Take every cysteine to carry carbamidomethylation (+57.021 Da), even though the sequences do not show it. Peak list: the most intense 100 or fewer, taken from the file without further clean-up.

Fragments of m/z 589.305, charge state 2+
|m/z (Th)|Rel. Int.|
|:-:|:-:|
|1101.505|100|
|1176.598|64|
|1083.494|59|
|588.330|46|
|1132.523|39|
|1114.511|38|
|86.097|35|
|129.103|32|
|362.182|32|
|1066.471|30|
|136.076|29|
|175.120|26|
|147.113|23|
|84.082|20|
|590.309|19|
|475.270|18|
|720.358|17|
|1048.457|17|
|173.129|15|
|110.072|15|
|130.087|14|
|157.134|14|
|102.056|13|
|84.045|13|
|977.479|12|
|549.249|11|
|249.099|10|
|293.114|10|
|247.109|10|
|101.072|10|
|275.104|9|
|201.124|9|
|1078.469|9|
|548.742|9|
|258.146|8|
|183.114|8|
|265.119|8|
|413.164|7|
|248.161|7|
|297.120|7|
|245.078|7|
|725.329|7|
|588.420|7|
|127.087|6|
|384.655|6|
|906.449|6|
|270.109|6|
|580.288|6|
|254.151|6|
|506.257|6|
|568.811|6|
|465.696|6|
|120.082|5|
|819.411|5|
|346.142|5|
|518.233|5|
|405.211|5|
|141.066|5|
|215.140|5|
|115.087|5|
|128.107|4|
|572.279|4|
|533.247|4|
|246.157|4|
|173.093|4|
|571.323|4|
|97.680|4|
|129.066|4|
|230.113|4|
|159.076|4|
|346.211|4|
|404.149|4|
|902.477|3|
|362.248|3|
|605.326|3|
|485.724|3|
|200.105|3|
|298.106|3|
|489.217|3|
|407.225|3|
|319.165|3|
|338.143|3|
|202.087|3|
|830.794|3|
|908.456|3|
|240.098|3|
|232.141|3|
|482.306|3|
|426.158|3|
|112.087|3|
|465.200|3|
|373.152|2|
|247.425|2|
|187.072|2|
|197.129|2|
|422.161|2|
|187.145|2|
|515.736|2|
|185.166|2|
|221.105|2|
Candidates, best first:
  VTASVDVTNSGK - 90%
PTMs: none
Formula: C48H84N14O20
Monoisotopic mass: 1176.5986 Da
Intensity explained: 16%
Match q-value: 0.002
Source protein: Periplasmic beta-glucosidase (bglX, A0A7H8UF90)
Taxon: Enterobacter cloacae
Ions assigned: immonium K-17 at 84.082 | y1-18 at 129.103 | y1-17 at 130.087 | y1 at 147.113 | a2 at 173.129 | b2-18 at 183.114 | b2 at 201.124 | b3-18 at 254.151 | y4 at 405.211 | y5 at 506.257 | y6 at 605.326 | y7 at 720.358 | y8 at 819.411 | y9 at 906.449 | y10 at 977.479

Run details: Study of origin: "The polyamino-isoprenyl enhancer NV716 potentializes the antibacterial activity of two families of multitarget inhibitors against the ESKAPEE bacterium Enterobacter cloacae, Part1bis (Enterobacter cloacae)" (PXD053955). The sample analysed here came from Enterobacter cloacae. The proteins were cleaved with trypsin. Acquisition was done on Q Exactive Plus. Fragments with a clear isotope pattern were recalculated as singly charged ions.